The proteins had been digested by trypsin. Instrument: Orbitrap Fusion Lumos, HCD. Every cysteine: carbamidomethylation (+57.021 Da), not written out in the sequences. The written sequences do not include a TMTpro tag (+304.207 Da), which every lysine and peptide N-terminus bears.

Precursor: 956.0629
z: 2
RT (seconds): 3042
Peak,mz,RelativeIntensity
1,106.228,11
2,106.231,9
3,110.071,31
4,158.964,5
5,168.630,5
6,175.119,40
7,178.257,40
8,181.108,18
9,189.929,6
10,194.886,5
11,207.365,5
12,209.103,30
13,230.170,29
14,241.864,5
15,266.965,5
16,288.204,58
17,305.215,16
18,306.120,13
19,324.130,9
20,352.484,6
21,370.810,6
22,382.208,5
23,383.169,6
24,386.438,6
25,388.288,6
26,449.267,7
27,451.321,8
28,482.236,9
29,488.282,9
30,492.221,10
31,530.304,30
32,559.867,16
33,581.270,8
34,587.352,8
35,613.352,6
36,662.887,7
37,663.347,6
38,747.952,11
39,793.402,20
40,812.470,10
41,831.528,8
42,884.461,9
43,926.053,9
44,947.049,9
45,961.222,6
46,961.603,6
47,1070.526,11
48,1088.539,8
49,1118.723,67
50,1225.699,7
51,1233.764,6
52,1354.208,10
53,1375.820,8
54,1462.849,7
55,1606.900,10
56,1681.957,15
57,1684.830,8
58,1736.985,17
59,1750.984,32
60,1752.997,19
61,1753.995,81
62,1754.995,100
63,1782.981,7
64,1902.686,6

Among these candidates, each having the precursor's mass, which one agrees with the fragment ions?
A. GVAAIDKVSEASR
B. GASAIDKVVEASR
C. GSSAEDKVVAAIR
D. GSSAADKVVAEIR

GSSAADKVVAEIR, choice D.

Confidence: almost certain
Marked peaks: 175.119 y1+ | 288.204 y2+ | 305.215 cleaved tag | 449.267 b2+ | 488.282 y4+ | 559.867 y7++ | 587.352 y5+ | 613.352 b7++ | 662.887 b8++ | 747.952 b10++ | 793.402 b6+ | 812.470 b11++ | 947.049 parent-H2O++ | 1118.723 y7+ | 1225.699 b7+ | 1233.764 y8+ | 1375.820 y10+ | 1462.849 y11+ | 1606.900 b11-NH3+ | 1736.985 b12+